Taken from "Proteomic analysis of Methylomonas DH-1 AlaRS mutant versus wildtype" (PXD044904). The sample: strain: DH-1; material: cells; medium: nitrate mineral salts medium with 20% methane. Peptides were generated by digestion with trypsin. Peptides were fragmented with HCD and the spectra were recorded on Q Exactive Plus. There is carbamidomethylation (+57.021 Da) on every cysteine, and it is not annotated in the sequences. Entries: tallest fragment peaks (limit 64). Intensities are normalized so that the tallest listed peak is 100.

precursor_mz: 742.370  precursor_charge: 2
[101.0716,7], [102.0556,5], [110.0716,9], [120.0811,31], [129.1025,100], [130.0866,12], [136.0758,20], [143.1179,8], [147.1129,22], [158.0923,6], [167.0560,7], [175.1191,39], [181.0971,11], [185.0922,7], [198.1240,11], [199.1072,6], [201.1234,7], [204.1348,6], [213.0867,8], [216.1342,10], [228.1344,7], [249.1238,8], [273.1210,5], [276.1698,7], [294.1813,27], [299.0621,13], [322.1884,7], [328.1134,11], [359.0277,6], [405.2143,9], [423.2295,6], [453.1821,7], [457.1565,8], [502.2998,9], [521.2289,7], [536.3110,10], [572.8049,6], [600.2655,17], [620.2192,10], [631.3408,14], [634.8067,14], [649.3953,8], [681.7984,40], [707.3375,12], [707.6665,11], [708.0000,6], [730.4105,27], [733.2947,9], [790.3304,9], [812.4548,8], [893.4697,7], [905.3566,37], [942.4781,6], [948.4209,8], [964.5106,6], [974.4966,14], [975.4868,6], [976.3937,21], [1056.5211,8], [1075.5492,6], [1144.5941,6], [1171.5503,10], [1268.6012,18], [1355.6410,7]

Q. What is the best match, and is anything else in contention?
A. KSPDDEYLLEFK
Chance of being right: 99%

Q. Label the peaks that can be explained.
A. 102.0556 (immonium E) | 120.0811 (immonium F) | 129.1025 (y1-H2O) | 130.0866 (y1-NH3) | 136.0758 (immonium Y) | 147.1129 (y1) | 198.1240 (b2-H2O) | 199.1072 (b2-NH3) | 216.1342 (b2) | 276.1698 (y2-H2O) | 294.1813 (y2) | 328.1134 (internal PDD) | 405.2143 (y3-H2O) | 423.2295 (y3) | 457.1565 (internal PDDE) | 536.3110 (y4) | 620.2192 (internal PDDEY) | 634.8067 (y10²⁺) | 649.3953 (y5) | 812.4548 (y6) | 948.4209 (b8) | 1056.5211 (y8) | 1171.5503 (y9) | 1268.6012 (y10) | 1355.6410 (y11)